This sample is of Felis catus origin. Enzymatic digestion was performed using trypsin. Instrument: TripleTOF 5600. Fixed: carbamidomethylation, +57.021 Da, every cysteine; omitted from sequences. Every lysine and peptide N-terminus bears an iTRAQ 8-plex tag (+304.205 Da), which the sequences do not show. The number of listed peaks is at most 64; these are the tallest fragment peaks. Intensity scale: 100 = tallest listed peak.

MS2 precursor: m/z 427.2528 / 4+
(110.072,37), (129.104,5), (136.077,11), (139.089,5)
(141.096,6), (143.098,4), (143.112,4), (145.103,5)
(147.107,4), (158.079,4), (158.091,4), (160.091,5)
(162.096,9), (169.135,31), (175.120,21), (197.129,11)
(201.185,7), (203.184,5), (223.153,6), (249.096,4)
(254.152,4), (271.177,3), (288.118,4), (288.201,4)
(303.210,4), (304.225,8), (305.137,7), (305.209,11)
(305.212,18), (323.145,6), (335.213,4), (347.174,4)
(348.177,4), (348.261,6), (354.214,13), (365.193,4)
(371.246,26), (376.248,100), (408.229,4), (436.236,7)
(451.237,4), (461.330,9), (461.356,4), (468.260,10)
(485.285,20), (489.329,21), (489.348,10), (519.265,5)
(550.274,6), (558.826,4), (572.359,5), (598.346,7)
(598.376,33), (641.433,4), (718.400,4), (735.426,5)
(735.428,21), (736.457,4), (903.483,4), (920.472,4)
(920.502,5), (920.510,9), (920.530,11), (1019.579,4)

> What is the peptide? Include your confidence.
ALTPVGQHLNPVR
Posterior probability: 99%

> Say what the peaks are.
- 110.072: imm(H)
- 158.091: y1-17
- 169.135: int(PV-28)
- 175.120: y1
- 197.129: int(PV)
- 254.152: int(PVG)
- 305.212: cleaved tag
- 348.261: a1
- 354.214: y3-17
- 365.193: int(HLN)
- 371.246: y3
- 376.248: b1
- 461.330: a2
- 468.260: y4-17
- 485.285: y4
- 489.329: b2
- 558.826: y10^2+
- 598.376: y5
- 718.400: y6-17
- 735.426: y6
- 903.483: y8-17
- 920.510: y8
- 1019.579: y9

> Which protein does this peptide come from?
2-hydroxyacyl-CoA lyase 2 (ILVBL, A0ABI7ZVR3), residues 498 to 510.

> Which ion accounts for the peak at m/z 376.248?
At m/z 376.248 the ion is b1, which denotes the first residue (A), charge 1+.

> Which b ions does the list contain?
b1 and b2.

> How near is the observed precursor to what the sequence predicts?
The theoretical value, m/z 427.2558, yields a relative error of -7.1 ppm.